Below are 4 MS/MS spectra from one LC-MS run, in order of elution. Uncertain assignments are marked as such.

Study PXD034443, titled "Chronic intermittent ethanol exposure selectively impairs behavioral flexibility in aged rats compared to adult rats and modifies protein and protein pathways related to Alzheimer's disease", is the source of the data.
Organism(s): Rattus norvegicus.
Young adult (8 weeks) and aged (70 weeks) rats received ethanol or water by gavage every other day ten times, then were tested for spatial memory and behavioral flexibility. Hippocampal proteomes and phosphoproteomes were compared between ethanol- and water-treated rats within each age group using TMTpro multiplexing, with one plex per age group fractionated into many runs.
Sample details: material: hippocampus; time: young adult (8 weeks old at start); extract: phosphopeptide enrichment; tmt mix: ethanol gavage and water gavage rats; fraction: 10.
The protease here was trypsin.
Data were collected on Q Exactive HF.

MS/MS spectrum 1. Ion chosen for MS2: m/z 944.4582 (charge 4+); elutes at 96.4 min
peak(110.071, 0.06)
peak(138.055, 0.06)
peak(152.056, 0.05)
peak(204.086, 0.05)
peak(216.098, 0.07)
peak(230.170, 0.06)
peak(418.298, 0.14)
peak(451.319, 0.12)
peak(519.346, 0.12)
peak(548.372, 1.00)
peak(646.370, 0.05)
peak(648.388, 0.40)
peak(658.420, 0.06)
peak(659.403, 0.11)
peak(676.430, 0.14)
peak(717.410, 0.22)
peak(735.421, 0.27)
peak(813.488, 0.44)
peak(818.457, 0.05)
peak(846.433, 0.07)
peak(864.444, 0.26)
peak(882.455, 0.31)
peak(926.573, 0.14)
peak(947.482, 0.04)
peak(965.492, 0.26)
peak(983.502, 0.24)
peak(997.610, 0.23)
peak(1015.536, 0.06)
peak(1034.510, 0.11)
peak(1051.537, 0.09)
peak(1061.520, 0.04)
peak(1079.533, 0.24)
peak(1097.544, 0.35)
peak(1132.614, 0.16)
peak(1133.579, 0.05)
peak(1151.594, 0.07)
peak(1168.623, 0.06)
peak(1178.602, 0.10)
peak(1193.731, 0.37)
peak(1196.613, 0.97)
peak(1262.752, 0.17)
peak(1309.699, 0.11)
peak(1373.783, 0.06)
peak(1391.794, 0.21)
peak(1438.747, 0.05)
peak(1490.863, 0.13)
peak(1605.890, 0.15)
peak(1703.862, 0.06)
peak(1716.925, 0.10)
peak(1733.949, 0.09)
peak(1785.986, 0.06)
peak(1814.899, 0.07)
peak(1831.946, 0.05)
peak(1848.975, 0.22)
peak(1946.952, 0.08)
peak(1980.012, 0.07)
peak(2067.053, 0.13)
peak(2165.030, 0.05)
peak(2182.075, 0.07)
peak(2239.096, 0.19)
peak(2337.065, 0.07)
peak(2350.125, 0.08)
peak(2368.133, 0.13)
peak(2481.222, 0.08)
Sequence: (tmtpro)-LTESM(ox)TNVLEGDSMDQDVES(ph)PVAIHQPK(tmtpro)
ID confidence: high, 99%
Runners-up: nothing close
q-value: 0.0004
Peaks accounted for:
peak(110.071, 0.06) (imm(H))
peak(138.055, 0.06) (unknown)
peak(152.056, 0.05) (unknown)
peak(204.086, 0.05) (unknown)
peak(216.098, 0.07) (internal TN)
peak(230.170, 0.06) (unknown)
peak(418.298, 0.14) (b1)
peak(451.319, 0.12) (y1)
peak(519.346, 0.12) (b2)
peak(548.372, 1.00) (y2)
peak(646.370, 0.05) (internal PVAIHQ)
peak(648.388, 0.40) (b3)
peak(658.420, 0.06) (y3-H2O)
peak(659.403, 0.11) (y3-NH3)
peak(676.430, 0.14) (y3)
peak(717.410, 0.22) (b4-H2O)
peak(735.421, 0.27) (b4)
peak(813.488, 0.44) (y4)
peak(818.457, 0.05) (b5-CH4SO)
peak(846.433, 0.07) (unknown)
peak(864.444, 0.26) (b5-H2O)
peak(882.455, 0.31) (b5)
peak(926.573, 0.14) (y5)
peak(947.482, 0.04) (unknown)
peak(965.492, 0.26) (b6-H2O)
peak(983.502, 0.24) (b6)
peak(997.610, 0.23) (y6)
peak(1015.536, 0.06) (unknown)
peak(1034.510, 0.11) (unknown)
peak(1051.537, 0.09) (unknown)
peak(1061.520, 0.04) (unknown)
peak(1079.533, 0.24) (b7-H2O)
peak(1097.544, 0.35) (b7)
peak(1132.614, 0.16) (b8-CH4SO)
peak(1133.579, 0.05) (unknown)
peak(1151.594, 0.07) (unknown)
peak(1168.623, 0.06) (a8)
peak(1178.602, 0.10) (b8-H2O)
peak(1193.731, 0.37) (y8)
peak(1196.613, 0.97) (b8)
peak(1262.752, 0.17) (y9-H3PO4)
peak(1309.699, 0.11) (b9)
peak(1373.783, 0.06) (unknown)
peak(1391.794, 0.21) (y10-H3PO4)
peak(1438.747, 0.05) (b10)
peak(1490.863, 0.13) (y11-H3PO4)
peak(1605.890, 0.15) (y12-H3PO4)
peak(1703.862, 0.06) (y12)
peak(1716.925, 0.10) (unknown)
peak(1733.949, 0.09) (y13-H3PO4)
peak(1785.986, 0.06) (unknown)
peak(1814.899, 0.07) (y13-NH3)
peak(1831.946, 0.05) (unknown)
peak(1848.975, 0.22) (y14-H3PO4)
peak(1946.952, 0.08) (y14)
peak(1980.012, 0.07) (y15-H3PO4)
peak(2067.053, 0.13) (y16-H3PO4)
peak(2165.030, 0.05) (y16)
peak(2182.075, 0.07) (y17-H3PO4)
peak(2239.096, 0.19) (y18-H3PO4)
peak(2337.065, 0.07) (y18)
peak(2350.125, 0.08) (unknown)
peak(2368.133, 0.13) (y19-H3PO4)
peak(2481.222, 0.08) (y20-H3PO4)

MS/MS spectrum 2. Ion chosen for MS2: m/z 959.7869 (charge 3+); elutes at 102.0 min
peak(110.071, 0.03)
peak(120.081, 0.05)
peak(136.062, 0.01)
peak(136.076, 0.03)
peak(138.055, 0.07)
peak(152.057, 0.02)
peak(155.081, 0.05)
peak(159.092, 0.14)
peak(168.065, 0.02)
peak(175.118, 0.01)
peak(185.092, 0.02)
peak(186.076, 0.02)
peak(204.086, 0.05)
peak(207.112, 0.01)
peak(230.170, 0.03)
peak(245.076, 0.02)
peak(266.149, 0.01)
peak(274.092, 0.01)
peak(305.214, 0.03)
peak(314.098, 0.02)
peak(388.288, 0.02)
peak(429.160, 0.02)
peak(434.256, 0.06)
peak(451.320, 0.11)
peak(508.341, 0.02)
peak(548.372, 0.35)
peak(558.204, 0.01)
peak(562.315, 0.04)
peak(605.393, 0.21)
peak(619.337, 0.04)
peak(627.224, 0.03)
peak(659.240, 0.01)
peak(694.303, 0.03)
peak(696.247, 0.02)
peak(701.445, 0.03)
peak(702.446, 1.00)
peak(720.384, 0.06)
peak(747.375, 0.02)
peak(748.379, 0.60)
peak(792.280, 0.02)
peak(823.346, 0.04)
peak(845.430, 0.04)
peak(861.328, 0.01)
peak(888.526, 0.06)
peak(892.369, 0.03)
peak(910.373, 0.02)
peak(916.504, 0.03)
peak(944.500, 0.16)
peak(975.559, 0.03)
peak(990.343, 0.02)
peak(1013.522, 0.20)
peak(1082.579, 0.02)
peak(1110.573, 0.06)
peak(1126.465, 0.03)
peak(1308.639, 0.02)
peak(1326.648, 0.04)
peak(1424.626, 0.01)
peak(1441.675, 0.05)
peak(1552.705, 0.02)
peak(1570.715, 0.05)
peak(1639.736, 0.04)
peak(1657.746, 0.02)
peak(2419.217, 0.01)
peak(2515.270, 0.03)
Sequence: (tmtpro)-EQGEPVS(ph)PSEDESFSWPGPK(tmtpro)
ID confidence: fairly high, 95%
Runners-up: nothing close
Peaks accounted for:
peak(110.071, 0.03) (unknown)
peak(120.081, 0.05) (imm(F))
peak(136.062, 0.01) (unknown)
peak(136.076, 0.03) (unknown)
peak(138.055, 0.07) (unknown)
peak(152.057, 0.02) (unknown)
peak(155.081, 0.05) (internal PG)
peak(159.092, 0.14) (imm(W))
peak(168.065, 0.02) (unknown)
peak(175.118, 0.01) (unknown)
peak(185.092, 0.02) (internal PS)
peak(186.076, 0.02) (unknown)
peak(204.086, 0.05) (unknown)
peak(207.112, 0.01) (unknown)
peak(230.170, 0.03) (unknown)
peak(245.076, 0.02) (internal ED)
peak(266.149, 0.01) (unknown)
peak(274.092, 0.01) (unknown)
peak(305.214, 0.03) (whole tag)
peak(314.098, 0.02) (unknown)
peak(388.288, 0.02) (unknown)
peak(429.160, 0.02) (internal PSED)
peak(434.256, 0.06) (b1)
peak(451.320, 0.11) (y1)
peak(508.341, 0.02) (unknown)
peak(548.372, 0.35) (y2)
peak(558.204, 0.01) (internal PSEDE)
peak(562.315, 0.04) (b2)
peak(605.393, 0.21) (y3)
peak(619.337, 0.04) (b3)
peak(627.224, 0.03) (unknown)
peak(659.240, 0.01) (unknown)
peak(694.303, 0.03) (unknown)
peak(696.247, 0.02) (unknown)
peak(701.445, 0.03) (unknown)
peak(702.446, 1.00) (y4)
peak(720.384, 0.06) (a4)
peak(747.375, 0.02) (unknown)
peak(748.379, 0.60) (b4)
peak(792.280, 0.02) (unknown)
peak(823.346, 0.04) (unknown)
peak(845.430, 0.04) (b5)
peak(861.328, 0.01) (unknown)
peak(888.526, 0.06) (y5)
peak(892.369, 0.03) (unknown)
peak(910.373, 0.02) (unknown)
peak(916.504, 0.03) (a6)
peak(944.500, 0.16) (b6)
peak(975.559, 0.03) (y6)
peak(990.343, 0.02) (unknown)
peak(1013.522, 0.20) (b7-H3PO4)
peak(1082.579, 0.02) (unknown)
peak(1110.573, 0.06) (b8-H3PO4)
peak(1126.465, 0.03) (unknown)
peak(1308.639, 0.02) (unknown)
peak(1326.648, 0.04) (b10-H3PO4)
peak(1424.626, 0.01) (b10)
peak(1441.675, 0.05) (b11-H3PO4)
peak(1552.705, 0.02) (unknown)
peak(1570.715, 0.05) (b12-H3PO4)
peak(1639.736, 0.04) (unknown)
peak(1657.746, 0.02) (b13-H3PO4)
peak(2419.217, 0.01) (unknown)
peak(2515.270, 0.03) (unknown)

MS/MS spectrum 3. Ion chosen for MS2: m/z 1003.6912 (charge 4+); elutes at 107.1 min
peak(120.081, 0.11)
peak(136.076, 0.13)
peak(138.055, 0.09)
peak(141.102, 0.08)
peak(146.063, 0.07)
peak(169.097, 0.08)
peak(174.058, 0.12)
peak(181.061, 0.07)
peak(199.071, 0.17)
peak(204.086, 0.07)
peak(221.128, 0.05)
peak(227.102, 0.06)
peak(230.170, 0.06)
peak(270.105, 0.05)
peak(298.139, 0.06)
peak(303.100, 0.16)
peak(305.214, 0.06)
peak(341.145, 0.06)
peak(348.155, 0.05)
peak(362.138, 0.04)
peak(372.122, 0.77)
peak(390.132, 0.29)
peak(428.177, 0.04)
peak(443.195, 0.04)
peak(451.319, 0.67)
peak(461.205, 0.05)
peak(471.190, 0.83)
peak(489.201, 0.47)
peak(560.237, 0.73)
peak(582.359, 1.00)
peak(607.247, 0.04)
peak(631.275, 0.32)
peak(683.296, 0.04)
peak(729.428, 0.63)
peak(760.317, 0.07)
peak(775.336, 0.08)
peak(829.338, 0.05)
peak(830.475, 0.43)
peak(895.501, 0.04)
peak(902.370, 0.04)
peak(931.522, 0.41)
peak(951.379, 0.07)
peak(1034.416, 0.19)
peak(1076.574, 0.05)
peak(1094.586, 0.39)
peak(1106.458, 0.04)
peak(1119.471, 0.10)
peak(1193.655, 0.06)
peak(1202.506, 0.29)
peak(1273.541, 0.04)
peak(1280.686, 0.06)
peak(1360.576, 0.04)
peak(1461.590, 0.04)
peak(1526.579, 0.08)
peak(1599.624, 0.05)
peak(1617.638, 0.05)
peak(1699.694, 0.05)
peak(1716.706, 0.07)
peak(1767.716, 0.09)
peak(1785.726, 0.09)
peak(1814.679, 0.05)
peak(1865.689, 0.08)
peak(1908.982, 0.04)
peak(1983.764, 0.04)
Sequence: (ac)-MESVAAESAPAPENEHSQET(ph)PESNSSVYTTFMK(tmtpro)
ID confidence: very low, 30%
Runners-up: (ac)-MESVAAES(ph)APAPENEHSQETPESNSSVYTTFMK(tmtpro) - very low, 25%; (ac)-MESVAAESAPAPENEHS(ph)QETPESNSSVYTTFMK(tmtpro) - very low, 15%; (ac)-MESVAAESAPAPENEHSQETPES(ph)NSSVYTTFMK(tmtpro) - very low, 10%; other - very low, 20%
Positional isomers that this scan does not fully resolve.
Peaks accounted for for the first candidate:
peak(120.081, 0.11) (imm(F))
peak(136.076, 0.13) (imm(Y))
peak(138.055, 0.09) (unknown)
peak(141.102, 0.08) (internal AP-CO)
peak(146.063, 0.07) (a1)
peak(169.097, 0.08) (internal AP)
peak(174.058, 0.12) (b1)
peak(181.061, 0.07) (unknown)
peak(199.071, 0.17) (unknown)
peak(204.086, 0.07) (unknown)
peak(221.128, 0.05) (unknown)
peak(227.102, 0.06) (internal PE)
peak(230.170, 0.06) (unknown)
peak(270.105, 0.05) (unknown)
peak(298.139, 0.06) (internal APE)
peak(303.100, 0.16) (b2)
peak(305.214, 0.06) (whole tag)
peak(341.145, 0.06) (internal PEN)
peak(348.155, 0.05) (unknown)
peak(362.138, 0.04) (a3)
peak(372.122, 0.77) (b3-H2O)
peak(390.132, 0.29) (b3)
peak(428.177, 0.04) (internal PESN)
peak(443.195, 0.04) (unknown)
peak(451.319, 0.67) (y1)
peak(461.205, 0.05) (a4)
peak(471.190, 0.83) (b4-H2O)
peak(489.201, 0.47) (b4)
peak(560.237, 0.73) (b5)
peak(582.359, 1.00) (y2)
peak(607.247, 0.04) (internal PENEH)
peak(631.275, 0.32) (b6)
peak(683.296, 0.04) (unknown)
peak(729.428, 0.63) (y3)
peak(760.317, 0.07) (b7)
peak(775.336, 0.08) (unknown)
peak(829.338, 0.05) (b8-H2O)
peak(830.475, 0.43) (y4)
peak(895.501, 0.04) (unknown)
peak(902.370, 0.04) (unknown)
peak(931.522, 0.41) (y5)
peak(951.379, 0.07) (unknown)
peak(1034.416, 0.19) (unknown)
peak(1076.574, 0.05) (y6-H2O)
peak(1094.586, 0.39) (y6)
peak(1106.458, 0.04) (unknown)
peak(1119.471, 0.10) (unknown)
peak(1193.655, 0.06) (y7)
peak(1202.506, 0.29) (unknown)
peak(1273.541, 0.04) (unknown)
peak(1280.686, 0.06) (y8)
peak(1360.576, 0.04) (unknown)
peak(1461.590, 0.04) (unknown)
peak(1526.579, 0.08) (unknown)
peak(1599.624, 0.05) (unknown)
peak(1617.638, 0.05) (unknown)
peak(1699.694, 0.05) (unknown)
peak(1716.706, 0.07) (unknown)
peak(1767.716, 0.09) (unknown)
peak(1785.726, 0.09) (unknown)
peak(1814.679, 0.05) (unknown)
peak(1865.689, 0.08) (unknown)
peak(1908.982, 0.04) (unknown)
peak(1983.764, 0.04) (unknown)

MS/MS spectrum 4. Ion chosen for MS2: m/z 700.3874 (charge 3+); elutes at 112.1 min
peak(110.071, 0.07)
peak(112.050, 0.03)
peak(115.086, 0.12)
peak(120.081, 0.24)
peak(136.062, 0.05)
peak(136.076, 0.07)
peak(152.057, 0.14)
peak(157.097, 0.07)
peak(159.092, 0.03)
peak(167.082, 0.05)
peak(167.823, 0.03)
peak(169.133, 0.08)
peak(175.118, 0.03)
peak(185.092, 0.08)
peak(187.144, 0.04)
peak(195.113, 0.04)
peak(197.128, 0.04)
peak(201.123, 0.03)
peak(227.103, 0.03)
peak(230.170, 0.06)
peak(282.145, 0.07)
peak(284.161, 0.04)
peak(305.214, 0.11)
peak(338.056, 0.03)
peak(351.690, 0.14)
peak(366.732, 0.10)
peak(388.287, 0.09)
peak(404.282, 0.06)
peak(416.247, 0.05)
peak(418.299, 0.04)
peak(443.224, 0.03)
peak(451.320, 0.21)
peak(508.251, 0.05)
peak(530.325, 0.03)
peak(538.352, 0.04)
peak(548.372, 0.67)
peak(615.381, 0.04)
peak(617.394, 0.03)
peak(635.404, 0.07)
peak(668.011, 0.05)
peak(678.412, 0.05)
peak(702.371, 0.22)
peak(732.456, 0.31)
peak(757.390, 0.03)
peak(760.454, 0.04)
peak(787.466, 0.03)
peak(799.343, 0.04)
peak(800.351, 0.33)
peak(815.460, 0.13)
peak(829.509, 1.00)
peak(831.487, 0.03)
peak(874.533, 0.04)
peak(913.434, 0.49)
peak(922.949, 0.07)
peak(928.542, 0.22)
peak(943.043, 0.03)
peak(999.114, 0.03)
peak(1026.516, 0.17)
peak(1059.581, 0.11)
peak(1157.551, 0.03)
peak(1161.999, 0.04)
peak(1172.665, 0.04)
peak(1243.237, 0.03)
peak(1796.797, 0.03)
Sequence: (tmtpro)-VGS(ph)GDILMLPPSPK(tmtpro)
ID confidence: high, 99%
Runners-up: nothing close
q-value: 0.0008
Peaks accounted for:
peak(110.071, 0.07) (unknown)
peak(112.050, 0.03) (unknown)
peak(115.086, 0.12) (unknown)
peak(120.081, 0.24) (unknown)
peak(136.062, 0.05) (unknown)
peak(136.076, 0.07) (unknown)
peak(152.057, 0.14) (unknown)
peak(157.097, 0.07) (internal PS-CO)
peak(159.092, 0.03) (unknown)
peak(167.082, 0.05) (internal PS-H2O)
peak(167.823, 0.03) (unknown)
peak(169.133, 0.08) (unknown)
peak(175.118, 0.03) (unknown)
peak(185.092, 0.08) (internal PS)
peak(187.144, 0.04) (unknown)
peak(195.113, 0.04) (internal PP)
peak(197.128, 0.04) (unknown)
peak(201.123, 0.03) (unknown)
peak(227.103, 0.03) (unknown)
peak(230.170, 0.06) (unknown)
peak(282.145, 0.07) (internal PPS)
peak(284.161, 0.04) (unknown)
peak(305.214, 0.11) (whole tag)
peak(338.056, 0.03) (unknown)
peak(351.690, 0.14) (unknown)
peak(366.732, 0.10) (y4^2)
peak(388.287, 0.09) (unknown)
peak(404.282, 0.06) (b1)
peak(416.247, 0.05) (unknown)
peak(418.299, 0.04) (unknown)
peak(443.224, 0.03) (unknown)
peak(451.320, 0.21) (y1)
peak(508.251, 0.05) (unknown)
peak(530.325, 0.03) (b3-H3PO4)
peak(538.352, 0.04) (unknown)
peak(548.372, 0.67) (y2)
peak(615.381, 0.04) (unknown)
peak(617.394, 0.03) (y3-H2O)
peak(635.404, 0.07) (y3)
peak(668.011, 0.05) (unknown)
peak(678.412, 0.05) (unknown)
peak(702.371, 0.22) (b5-H3PO4)
peak(732.456, 0.31) (y4)
peak(757.390, 0.03) (unknown)
peak(760.454, 0.04) (unknown)
peak(787.466, 0.03) (unknown)
peak(799.343, 0.04) (unknown)
peak(800.351, 0.33) (b5)
peak(815.460, 0.13) (b6-H3PO4)
peak(829.509, 1.00) (y5)
peak(831.487, 0.03) (unknown)
peak(874.533, 0.04) (unknown)
peak(913.434, 0.49) (b6)
peak(922.949, 0.07) (unknown)
peak(928.542, 0.22) (b7-H3PO4)
peak(943.043, 0.03) (unknown)
peak(999.114, 0.03) (unknown)
peak(1026.516, 0.17) (b7)
peak(1059.581, 0.11) (b8-H3PO4)
peak(1157.551, 0.03) (b8)
peak(1161.999, 0.04) (unknown)
peak(1172.665, 0.04) (b9-H3PO4)
peak(1243.237, 0.03) (unknown)
peak(1796.797, 0.03) (unknown)